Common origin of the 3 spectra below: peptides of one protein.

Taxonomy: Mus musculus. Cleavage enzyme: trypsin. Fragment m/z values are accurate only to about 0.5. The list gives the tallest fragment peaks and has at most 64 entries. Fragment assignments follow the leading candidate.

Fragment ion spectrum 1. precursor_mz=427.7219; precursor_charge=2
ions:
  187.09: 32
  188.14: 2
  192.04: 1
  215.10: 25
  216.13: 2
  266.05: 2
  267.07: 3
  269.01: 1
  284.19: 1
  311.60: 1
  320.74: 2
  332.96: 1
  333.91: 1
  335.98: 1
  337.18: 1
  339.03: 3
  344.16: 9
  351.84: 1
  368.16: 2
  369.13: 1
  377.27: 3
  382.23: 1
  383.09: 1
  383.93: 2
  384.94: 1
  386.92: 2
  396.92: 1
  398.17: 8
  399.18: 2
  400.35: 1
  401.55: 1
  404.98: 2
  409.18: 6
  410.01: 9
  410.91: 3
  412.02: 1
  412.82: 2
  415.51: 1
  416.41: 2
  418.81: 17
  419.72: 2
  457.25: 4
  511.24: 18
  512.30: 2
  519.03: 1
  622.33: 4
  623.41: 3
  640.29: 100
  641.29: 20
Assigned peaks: 398.17 = y3; 511.24 = y4; 640.29 = y5; 377.27 = y6²⁺; 215.10 = b2; 344.16 = b3; 457.25 = b4; 267.07 = y2-NH3; 622.33 = y5-H2O; 368.16 = y6-H2O²⁺; 187.09 = a2; 418.81 = prec-H2O²⁺; 399.18 = y3+i; 512.30 = y4+i; 641.29 = y5+i
Match: TLELNQH, probability 0.99

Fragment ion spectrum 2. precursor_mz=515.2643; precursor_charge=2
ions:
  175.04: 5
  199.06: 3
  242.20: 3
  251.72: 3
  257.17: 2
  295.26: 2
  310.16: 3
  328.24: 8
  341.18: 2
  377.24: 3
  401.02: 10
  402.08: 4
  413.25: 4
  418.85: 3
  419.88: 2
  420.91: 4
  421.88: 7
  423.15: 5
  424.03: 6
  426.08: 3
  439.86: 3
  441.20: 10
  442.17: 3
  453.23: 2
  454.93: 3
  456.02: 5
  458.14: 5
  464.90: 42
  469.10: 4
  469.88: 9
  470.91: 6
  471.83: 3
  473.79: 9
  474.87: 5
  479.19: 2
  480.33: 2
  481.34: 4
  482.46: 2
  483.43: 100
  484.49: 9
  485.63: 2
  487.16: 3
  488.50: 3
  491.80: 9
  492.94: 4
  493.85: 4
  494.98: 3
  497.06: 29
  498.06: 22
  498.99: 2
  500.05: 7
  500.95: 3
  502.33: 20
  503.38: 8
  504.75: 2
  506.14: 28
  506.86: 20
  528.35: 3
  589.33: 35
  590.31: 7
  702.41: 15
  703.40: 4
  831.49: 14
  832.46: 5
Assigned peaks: 502.33 = y4; 589.33 = y5; 702.41 = y6; 831.49 = y7; 464.90 = y8²⁺; 199.06 = b2; 328.24 = b3; 441.20 = b4; 528.35 = b5; 310.16 = b3-H2O; 413.25 = a4; 506.14 = prec-H2O²⁺; 442.17 = b4+i; 503.38 = y4+i; 590.31 = y5+i; 703.40 = y6+i; 832.46 = y7+i
Match: TPELSPTER, probability 0.99

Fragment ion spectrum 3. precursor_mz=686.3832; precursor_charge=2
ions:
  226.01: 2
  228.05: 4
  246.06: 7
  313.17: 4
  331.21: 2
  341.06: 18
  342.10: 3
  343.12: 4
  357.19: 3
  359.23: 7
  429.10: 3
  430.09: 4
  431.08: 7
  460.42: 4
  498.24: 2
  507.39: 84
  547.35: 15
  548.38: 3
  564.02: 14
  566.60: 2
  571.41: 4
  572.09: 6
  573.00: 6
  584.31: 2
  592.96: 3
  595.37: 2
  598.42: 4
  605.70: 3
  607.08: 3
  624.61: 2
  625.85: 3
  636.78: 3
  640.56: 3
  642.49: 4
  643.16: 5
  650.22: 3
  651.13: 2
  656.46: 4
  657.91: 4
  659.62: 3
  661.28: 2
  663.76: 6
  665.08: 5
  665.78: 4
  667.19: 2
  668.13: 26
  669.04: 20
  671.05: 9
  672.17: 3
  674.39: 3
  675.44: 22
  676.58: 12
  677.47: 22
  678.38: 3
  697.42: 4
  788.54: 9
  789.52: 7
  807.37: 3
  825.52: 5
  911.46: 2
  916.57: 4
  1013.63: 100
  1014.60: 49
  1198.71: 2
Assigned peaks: 460.42 = y4; 547.35 = y5; 675.44 = y6; 788.54 = y7; 916.57 = y8; 1013.63 = y9; 507.39 = y9²⁺; 564.02 = y10²⁺; 246.06 = b3; 584.31 = b6; 697.42 = b7; 825.52 = b8; 331.21 = a4; 677.47 = prec-H2O²⁺; 548.38 = y5+i; 676.58 = y6+i; 1014.60 = y9+i
Match: TGSLPQIQSTALR, probability 0.99

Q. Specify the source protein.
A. Acetyl-CoA carboxylase 1 (Acaca, Q5SWU9).